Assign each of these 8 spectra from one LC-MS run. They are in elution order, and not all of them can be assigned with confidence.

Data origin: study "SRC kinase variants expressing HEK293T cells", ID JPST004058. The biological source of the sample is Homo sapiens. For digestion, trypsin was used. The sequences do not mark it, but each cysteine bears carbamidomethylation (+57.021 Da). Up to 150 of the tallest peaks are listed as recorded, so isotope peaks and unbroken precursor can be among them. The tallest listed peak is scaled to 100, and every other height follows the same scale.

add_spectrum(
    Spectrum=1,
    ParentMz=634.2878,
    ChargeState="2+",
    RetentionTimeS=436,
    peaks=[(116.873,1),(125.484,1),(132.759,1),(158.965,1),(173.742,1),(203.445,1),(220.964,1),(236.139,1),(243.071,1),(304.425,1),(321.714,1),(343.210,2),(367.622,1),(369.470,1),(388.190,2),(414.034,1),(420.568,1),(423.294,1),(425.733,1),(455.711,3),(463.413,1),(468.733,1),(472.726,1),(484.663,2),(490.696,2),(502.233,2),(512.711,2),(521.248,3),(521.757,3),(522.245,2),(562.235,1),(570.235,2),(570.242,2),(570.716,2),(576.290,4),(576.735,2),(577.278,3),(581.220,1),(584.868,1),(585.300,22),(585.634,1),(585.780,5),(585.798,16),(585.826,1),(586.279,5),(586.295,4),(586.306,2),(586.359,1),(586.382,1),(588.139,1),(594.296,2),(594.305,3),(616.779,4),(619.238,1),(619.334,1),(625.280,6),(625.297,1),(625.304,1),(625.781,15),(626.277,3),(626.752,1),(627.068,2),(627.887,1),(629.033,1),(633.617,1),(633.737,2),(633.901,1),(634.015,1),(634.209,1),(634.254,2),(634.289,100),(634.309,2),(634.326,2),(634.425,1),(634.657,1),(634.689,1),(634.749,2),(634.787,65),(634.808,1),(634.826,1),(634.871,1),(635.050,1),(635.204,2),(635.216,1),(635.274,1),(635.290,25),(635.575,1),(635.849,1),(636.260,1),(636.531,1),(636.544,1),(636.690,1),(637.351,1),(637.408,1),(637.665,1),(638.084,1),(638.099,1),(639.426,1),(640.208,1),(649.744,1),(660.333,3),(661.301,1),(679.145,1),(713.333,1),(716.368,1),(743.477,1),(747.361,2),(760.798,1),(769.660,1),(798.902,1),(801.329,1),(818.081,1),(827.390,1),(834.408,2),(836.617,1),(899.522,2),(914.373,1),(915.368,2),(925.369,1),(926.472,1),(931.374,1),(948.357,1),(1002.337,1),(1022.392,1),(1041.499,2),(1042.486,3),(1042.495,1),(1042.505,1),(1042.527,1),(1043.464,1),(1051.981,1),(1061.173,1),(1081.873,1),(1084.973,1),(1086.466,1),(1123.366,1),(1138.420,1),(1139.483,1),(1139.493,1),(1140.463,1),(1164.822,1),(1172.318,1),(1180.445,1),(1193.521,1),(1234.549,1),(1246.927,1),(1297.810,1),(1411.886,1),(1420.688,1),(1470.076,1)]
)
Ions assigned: 343.21 y3; 660.33 y6; 747.36 y7; 914.37 y8; 1139.48 y10; 570.24 y10 2+; 925.37 b8; 472.73 y9-H3PO4 2+; 512.71 y9-H2O 2+; 1041.50 y10-H3PO4; 521.25 y10-H3PO4 2+; 827.39 b8-H3PO4; 585.30 precursor-H3PO4 2+; 625.28 precursor-H2O 2+; 625.78 precursor-NH3 2+; 634.29 precursor 2+; 585.80 precursor-H3PO4 2+ 13C; 586.30 precursor-H3PO4 2+ 13C2; 626.28 precursor-NH3 2+ 13C; 1042.50 y10-H3PO4 13C; 1042.51 y10-H3PO4 13C
ID: KPQS[Phospho]SSTEPAR
Estimated confidence: 95%
Not ruled out: KPQSS[Phospho]STEPAR, probability 5%
PTMs: phosphorylation on S4
Monoisotopic mass: 1266.5605 Da
Mass error: +0.4 ppm
Neutral mass: 1266.561 Da

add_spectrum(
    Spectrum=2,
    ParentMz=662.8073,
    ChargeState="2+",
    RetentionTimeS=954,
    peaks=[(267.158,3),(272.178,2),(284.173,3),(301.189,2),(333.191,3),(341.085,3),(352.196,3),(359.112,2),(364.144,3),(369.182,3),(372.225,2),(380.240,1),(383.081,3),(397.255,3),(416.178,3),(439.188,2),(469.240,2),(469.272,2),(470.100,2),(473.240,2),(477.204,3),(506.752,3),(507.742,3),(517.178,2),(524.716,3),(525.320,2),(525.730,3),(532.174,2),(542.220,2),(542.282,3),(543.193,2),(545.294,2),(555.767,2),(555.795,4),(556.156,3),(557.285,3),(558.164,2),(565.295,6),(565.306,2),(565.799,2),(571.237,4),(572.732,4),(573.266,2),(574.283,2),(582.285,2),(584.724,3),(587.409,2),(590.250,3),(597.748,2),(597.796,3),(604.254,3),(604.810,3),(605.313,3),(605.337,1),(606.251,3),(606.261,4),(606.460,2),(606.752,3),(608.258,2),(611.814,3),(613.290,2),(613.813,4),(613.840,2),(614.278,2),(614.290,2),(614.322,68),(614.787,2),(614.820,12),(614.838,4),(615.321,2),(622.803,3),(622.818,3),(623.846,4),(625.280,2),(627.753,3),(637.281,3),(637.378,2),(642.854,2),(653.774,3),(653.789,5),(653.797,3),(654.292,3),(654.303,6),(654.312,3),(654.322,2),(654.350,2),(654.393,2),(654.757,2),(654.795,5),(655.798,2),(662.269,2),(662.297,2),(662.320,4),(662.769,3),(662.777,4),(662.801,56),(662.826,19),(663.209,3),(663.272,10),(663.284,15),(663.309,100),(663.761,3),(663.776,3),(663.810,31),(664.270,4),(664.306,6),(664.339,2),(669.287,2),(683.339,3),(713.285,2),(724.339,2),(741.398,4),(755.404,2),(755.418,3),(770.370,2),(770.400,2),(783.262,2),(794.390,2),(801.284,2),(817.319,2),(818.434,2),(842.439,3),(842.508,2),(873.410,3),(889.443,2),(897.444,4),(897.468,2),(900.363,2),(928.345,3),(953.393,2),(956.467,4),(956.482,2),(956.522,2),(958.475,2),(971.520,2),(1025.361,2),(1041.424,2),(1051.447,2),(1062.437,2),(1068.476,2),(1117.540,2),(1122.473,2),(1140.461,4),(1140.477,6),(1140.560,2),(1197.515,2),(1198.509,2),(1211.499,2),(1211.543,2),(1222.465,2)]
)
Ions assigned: 284.17 y2; 397.26 y3; 525.32 y4; 654.35 y5; 897.44 y7; 1140.48 y8; 1211.50 y9; 606.26 y9 2+; 928.35 b7; 1041.42 b8; 1122.47 y8-H2O; 597.75 y9-NH3 2+; 783.26 b6-NH3; 613.81 precursor-H3PO4 2+; 653.80 precursor-H2O 2+; 662.80 precursor 2+
ID: LAY[Phospho]NEEQIHK
Estimated confidence: 90%
PTMs: phosphorylation on Y3
Monoisotopic mass: 1323.5860 Da
Mass error: +10.6 ppm
Neutral mass: 1323.600 Da

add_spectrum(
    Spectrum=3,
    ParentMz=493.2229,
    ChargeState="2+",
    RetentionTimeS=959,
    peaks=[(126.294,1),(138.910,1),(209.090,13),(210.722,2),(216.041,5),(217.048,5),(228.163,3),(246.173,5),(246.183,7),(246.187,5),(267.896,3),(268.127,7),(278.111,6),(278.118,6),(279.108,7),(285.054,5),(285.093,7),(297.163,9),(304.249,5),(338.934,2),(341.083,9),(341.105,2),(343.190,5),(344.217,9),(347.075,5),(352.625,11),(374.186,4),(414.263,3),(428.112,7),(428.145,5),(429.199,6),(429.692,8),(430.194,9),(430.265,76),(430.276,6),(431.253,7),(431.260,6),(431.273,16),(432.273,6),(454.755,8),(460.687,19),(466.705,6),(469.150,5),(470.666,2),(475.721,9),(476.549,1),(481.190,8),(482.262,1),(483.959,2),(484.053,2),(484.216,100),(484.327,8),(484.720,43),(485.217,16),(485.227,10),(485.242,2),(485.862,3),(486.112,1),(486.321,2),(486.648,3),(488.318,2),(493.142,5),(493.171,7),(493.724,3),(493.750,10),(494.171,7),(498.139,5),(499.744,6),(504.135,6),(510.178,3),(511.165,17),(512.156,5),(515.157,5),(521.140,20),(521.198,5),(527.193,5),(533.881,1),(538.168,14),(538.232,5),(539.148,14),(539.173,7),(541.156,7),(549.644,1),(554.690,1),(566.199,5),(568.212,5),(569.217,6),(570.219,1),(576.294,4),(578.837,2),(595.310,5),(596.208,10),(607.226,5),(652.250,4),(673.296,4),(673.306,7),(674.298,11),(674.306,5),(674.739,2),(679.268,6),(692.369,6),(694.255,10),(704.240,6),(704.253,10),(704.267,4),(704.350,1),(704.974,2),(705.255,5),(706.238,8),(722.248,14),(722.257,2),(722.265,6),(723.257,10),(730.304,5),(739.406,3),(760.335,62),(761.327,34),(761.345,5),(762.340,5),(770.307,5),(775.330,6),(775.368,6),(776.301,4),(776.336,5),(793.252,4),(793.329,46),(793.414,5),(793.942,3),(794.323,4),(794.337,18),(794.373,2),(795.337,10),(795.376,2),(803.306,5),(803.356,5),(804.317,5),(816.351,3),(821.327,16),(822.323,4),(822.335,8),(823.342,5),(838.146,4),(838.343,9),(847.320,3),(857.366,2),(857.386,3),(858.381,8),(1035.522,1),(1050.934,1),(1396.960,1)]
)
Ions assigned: 246.18 y2; 430.27 y4; 673.30 y5; 760.34 y6; 857.39 y7; 429.20 y7 2+; 209.09 b2-NH3; 538.17 b4-H2O; 539.15 b4-NH3; 722.26 b6-H2O; 821.33 b7-H2O; 484.22 precursor-H2O 2+; 515.16 int. SY[Phospho]PS; 527.19 int. Y[Phospho]PSV; 484.72 precursor-H2O 2+ 13C; 485.23 precursor-H2O 2+ 13C2; 539.17 b4-H2O 13C; 822.32 b7-H2O 13C; 822.34 b7-H2O 13C; 823.34 b7-H2O 13C2
ID: QPSY[Phospho]PSVK
Estimated confidence: 99%
PTMs: phosphorylation on Y4
Monoisotopic mass: 984.4318 Da
Mass error: -0.5 ppm
Neutral mass: 984.431 Da

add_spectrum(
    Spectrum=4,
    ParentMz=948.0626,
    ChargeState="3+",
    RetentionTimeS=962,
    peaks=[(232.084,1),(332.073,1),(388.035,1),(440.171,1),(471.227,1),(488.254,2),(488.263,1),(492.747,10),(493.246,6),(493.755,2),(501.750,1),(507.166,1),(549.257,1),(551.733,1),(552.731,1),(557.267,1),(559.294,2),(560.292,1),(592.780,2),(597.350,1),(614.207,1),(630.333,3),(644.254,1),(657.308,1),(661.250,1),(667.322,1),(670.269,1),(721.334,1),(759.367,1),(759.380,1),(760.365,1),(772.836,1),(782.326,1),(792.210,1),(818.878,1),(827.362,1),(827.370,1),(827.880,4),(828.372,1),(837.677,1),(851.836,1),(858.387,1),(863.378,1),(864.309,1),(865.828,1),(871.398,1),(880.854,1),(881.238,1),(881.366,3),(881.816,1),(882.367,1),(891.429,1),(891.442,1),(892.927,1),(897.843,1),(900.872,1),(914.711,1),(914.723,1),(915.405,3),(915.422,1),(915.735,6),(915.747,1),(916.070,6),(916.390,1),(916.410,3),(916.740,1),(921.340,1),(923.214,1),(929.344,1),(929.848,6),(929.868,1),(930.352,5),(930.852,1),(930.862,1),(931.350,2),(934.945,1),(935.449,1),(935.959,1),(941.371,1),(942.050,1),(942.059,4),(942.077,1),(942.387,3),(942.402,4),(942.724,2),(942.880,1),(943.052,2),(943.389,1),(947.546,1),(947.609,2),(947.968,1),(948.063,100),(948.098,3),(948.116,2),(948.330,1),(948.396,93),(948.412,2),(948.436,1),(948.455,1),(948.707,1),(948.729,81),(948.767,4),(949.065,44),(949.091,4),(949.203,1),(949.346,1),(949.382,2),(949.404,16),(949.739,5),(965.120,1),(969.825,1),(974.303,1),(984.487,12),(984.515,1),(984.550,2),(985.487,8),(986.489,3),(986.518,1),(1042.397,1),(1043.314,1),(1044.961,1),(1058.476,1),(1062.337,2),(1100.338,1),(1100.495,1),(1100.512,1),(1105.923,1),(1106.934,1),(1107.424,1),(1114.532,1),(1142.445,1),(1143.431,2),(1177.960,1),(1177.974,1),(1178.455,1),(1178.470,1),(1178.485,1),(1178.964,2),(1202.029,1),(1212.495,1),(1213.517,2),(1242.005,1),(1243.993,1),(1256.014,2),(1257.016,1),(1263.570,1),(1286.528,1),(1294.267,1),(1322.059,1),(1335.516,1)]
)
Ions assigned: 488.25 y5; 559.29 y6; 630.33 y7; 759.38 y8; 984.49 y10; 492.75 y10 2+; 557.27 y11 2+; 592.78 y12 2+; 657.31 y13 2+; 721.33 y14 2+; 827.37 y16 2+; 891.43 y17 2+; 934.95 y18 2+; 1100.50 y21 2+; 1256.01 y24 2+; 837.68 y24 3+; 974.30 b9; 929.85 b17 2+; 1042.40 b19 2+; 1106.93 b20 2+; 1142.45 b21 2+; 1177.96 b22 2+; 1242.01 b24 2+; 471.23 y5-NH3; 818.88 y16-NH3 2+; 1322.06 y26-H3PO4 2+; 1043.31 b10-H2O; 880.85 b17-H3PO4 2+; 921.34 b17-NH3 2+; 915.41 precursor-H3PO4 3+; 942.06 precursor-H2O 3+; 948.06 precursor 3+; 670.27 int. PDQEAE; 493.25 y10 2+ 13C; 915.74 precursor-H3PO4 3+ 13C; 915.75 precursor-H3PO4 3+ 13C; 916.07 precursor-H3PO4 3+ 13C2; 916.41 precursor-H3PO4 3+ 13C3; 930.35 b17 2+ 13C; 930.85 b17 2+ 13C2; 930.86 b17 2+ 13C2; 931.35 b17 2+ 13C3; 935.45 y18 2+ 13C; 942.39 precursor-H2O 3+ 13C; 942.72 precursor-H2O 3+ 13C2; 943.05 precursor-H2O 3+ 13C3; 985.49 y10 13C; 986.49 y10 13C2; 1178.46 b22 2+ 13C; 1178.47 b22 2+ 13C; 1178.96 b22 2+ 13C2
ID: TTES[Phospho]GSDSESKPDQEAEPQEAAGAQGR
Estimated confidence: 35%
Not ruled out: TTESGS[Phospho]DSESKPDQEAEPQEAAGAQGR, probability 35%; T[Phospho]TESGSDSESKPDQEAEPQEAAGAQGR, probability 20%; TTESGSDS[Phospho]ESKPDQEAEPQEAAGAQGR, probability 5%
Neutral mass: 2841.166 Da

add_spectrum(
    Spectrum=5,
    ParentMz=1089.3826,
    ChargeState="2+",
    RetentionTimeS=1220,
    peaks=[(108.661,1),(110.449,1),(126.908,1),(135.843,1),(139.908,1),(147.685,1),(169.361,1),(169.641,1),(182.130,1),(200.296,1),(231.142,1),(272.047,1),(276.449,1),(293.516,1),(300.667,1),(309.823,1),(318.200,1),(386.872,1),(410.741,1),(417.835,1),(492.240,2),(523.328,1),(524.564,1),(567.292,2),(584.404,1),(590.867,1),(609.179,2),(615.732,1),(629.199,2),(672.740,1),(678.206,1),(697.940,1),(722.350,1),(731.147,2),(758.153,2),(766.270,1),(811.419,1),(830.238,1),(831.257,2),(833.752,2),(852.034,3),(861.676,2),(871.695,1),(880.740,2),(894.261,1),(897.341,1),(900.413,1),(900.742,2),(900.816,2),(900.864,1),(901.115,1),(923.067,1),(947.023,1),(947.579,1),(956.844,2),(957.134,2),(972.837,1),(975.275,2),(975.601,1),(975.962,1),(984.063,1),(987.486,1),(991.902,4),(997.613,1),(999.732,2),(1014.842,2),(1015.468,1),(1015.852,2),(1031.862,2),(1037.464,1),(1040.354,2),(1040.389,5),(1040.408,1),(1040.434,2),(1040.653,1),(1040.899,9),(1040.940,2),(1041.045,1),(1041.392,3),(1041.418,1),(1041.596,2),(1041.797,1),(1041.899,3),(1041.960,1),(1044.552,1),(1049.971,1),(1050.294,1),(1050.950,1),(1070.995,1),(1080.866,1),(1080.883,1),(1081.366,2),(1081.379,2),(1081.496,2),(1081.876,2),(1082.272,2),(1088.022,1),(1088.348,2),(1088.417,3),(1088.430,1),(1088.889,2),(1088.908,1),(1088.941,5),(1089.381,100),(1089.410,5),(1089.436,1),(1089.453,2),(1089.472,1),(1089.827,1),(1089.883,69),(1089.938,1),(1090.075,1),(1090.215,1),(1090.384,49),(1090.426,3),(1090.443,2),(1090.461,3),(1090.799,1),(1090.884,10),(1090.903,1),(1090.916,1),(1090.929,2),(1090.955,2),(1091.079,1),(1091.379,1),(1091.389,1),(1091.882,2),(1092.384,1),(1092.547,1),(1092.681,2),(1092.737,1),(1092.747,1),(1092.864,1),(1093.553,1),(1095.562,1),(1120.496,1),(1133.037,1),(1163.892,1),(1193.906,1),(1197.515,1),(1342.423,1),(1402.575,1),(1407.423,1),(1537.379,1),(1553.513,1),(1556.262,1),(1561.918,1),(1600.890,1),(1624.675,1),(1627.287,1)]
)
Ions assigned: 609.18 y5; 492.24 b4; 900.41 b7; 1402.58 b11; 1014.84 b16 2+; 1040.39 precursor-H3PO4 2+
ID: YAKES[Phospho]LKEEDES[Phospho]DDDNM
Estimated confidence: 85%
PTMs: phosphorylation on S5 and phosphorylation on S12
Monoisotopic mass: 2176.7433 Da
Mass error: +3.4 ppm
Neutral mass: 2176.751 Da

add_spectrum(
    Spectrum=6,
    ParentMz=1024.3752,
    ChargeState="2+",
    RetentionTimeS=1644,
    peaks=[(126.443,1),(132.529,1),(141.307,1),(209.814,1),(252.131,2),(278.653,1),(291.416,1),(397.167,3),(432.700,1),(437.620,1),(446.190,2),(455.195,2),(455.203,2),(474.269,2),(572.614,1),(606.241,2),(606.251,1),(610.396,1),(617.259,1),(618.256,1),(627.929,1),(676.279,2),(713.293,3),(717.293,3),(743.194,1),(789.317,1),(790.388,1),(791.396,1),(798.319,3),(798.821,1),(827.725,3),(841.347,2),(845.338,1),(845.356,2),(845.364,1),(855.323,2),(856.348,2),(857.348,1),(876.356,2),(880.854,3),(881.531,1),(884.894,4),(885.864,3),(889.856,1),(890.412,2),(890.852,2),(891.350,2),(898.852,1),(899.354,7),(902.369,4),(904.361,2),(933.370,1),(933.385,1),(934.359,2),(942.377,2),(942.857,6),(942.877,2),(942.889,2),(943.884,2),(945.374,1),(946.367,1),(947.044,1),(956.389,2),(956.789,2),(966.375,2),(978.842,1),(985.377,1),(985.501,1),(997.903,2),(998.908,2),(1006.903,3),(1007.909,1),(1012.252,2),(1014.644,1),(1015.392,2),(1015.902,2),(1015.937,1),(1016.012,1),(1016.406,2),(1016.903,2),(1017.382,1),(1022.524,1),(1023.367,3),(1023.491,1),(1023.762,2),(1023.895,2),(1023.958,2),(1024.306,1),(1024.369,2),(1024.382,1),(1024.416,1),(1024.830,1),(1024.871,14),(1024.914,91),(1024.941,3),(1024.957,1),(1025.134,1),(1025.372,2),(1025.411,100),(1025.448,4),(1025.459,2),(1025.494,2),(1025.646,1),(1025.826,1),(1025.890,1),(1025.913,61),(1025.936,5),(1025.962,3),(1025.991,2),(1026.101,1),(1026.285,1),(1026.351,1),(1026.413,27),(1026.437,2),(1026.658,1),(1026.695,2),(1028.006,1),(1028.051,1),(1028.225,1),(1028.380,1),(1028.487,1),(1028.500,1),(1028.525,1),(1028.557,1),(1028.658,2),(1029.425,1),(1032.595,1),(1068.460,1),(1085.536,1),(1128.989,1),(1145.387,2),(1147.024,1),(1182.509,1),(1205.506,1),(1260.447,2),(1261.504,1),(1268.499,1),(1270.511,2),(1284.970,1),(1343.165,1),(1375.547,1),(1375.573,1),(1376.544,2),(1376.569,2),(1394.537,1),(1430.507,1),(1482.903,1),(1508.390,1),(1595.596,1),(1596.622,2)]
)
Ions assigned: 618.26 y4; 1430.51 b13; 1024.38 precursor 2+
ID: GHGTCTS[Phospho]PGCSFTY[Phospho]VTR
Estimated confidence: 20%
Not ruled out: GHGTCT[Phospho]SPGCSFTY[Phospho]VTR, probability 10%; GHGTCTSPGCS[Phospho]FTY[Phospho]VTR, probability 5%; GHGT[Phospho]CTSPGCSFTY[Phospho]VTR, probability 5%
Neutral mass: 2046.736 Da

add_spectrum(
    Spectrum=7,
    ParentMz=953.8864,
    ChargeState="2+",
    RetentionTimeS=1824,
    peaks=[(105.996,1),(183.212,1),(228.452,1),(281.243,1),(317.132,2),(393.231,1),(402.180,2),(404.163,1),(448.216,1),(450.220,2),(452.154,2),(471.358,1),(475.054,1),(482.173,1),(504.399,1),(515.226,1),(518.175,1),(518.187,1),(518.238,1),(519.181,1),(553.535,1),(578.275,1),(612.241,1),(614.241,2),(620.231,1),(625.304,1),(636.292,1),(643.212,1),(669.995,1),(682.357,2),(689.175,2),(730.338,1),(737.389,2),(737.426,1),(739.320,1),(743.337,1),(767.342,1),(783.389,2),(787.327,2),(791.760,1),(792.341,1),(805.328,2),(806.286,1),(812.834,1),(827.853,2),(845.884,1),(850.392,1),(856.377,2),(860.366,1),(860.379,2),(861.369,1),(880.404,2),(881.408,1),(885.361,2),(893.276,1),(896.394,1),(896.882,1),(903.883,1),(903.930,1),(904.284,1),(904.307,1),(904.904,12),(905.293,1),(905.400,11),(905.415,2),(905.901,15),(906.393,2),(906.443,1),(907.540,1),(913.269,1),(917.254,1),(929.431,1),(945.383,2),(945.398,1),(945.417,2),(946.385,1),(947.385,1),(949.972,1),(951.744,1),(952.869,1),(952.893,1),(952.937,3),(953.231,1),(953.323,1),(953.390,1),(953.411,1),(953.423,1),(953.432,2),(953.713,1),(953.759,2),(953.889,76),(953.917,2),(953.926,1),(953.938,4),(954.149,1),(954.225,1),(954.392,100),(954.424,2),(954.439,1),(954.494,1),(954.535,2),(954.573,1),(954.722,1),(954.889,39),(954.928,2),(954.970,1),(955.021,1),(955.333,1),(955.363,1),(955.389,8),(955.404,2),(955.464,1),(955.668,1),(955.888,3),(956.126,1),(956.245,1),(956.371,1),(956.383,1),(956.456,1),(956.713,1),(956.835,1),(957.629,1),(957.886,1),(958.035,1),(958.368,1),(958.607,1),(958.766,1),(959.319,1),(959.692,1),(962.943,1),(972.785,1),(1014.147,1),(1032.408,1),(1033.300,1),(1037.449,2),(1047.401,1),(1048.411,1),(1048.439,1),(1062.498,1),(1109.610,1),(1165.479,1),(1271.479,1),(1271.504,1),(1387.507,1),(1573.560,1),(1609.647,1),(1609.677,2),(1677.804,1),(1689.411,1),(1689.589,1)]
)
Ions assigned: 636.29 y6; 880.40 y8; 1047.40 y9; 1609.68 y14; 805.33 y14 2+; 885.36 y15 2+; 518.19 b4; 860.37 b7; 1271.50 b10; 1062.50 y10-H3PO4; 904.90 precursor-H3PO4 2+; 945.38 precursor-NH3 2+; 953.89 precursor 2+; 482.17 int. CGYT; 881.41 y8 13C; 905.40 precursor-H3PO4 2+ 13C; 905.90 precursor-H3PO4 2+ 13C2
ID: HCGYTQLS[Phospho]PFSEDSAK
Estimated confidence: 90%
PTMs: phosphorylation on S8
Monoisotopic mass: 1905.7604 Da
Mass error: -1.2 ppm
Neutral mass: 1905.758 Da

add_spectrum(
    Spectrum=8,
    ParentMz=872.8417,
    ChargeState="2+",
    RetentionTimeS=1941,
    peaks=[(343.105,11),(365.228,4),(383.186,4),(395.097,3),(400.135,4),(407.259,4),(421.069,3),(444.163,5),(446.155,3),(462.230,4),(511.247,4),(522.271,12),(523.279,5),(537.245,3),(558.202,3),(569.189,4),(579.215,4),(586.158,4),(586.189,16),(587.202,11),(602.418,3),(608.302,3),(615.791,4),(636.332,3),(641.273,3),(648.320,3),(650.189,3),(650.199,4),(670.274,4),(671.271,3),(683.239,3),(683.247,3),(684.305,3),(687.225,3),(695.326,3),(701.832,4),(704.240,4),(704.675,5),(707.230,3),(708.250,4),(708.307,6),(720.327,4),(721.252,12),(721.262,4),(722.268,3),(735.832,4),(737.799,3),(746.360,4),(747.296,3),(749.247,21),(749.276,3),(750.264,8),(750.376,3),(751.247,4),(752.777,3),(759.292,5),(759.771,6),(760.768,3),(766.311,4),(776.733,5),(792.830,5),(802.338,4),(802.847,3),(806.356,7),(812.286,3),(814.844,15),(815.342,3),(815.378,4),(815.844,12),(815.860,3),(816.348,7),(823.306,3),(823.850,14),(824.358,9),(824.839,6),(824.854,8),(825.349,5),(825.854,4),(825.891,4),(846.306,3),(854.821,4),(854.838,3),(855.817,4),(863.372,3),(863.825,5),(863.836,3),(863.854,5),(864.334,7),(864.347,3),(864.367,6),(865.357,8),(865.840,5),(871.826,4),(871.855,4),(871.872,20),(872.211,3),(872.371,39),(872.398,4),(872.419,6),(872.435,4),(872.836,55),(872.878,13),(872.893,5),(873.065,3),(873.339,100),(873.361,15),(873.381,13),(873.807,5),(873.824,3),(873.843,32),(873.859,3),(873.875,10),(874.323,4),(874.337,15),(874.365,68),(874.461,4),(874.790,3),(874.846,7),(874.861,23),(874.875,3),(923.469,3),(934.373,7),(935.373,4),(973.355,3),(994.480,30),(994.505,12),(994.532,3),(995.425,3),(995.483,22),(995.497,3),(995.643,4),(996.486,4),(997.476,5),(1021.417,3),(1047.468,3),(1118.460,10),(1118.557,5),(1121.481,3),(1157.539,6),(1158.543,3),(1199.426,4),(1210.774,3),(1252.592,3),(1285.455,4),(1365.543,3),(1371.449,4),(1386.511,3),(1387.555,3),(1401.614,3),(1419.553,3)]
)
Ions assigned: 522.27 y4; 934.37 y8; 1118.46 y10; 1285.46 y11; 1386.51 y12; 823.31 y14 2+; 648.32 y6-H3PO4; 750.26 y13-H2O 2+; 823.85 precursor-H3PO4 2+; 863.84 precursor-H2O 2+; 864.33 precursor-NH3 2+; 872.84 precursor 2+; 523.28 y4 13C; 824.36 precursor-H3PO4 2+ 13C; 824.85 precursor-H3PO4 2+ 13C2; 825.35 precursor-H3PO4 2+ 13C3; 935.37 y8 13C
ID: VQMTS[Phospho]PSSTGS[Phospho]PMFK
Estimated confidence: 85%
PTMs: phosphorylation on S5 and phosphorylation on S11
Monoisotopic mass: 1743.6650 Da
Mass error: +2.2 ppm
Neutral mass: 1743.669 Da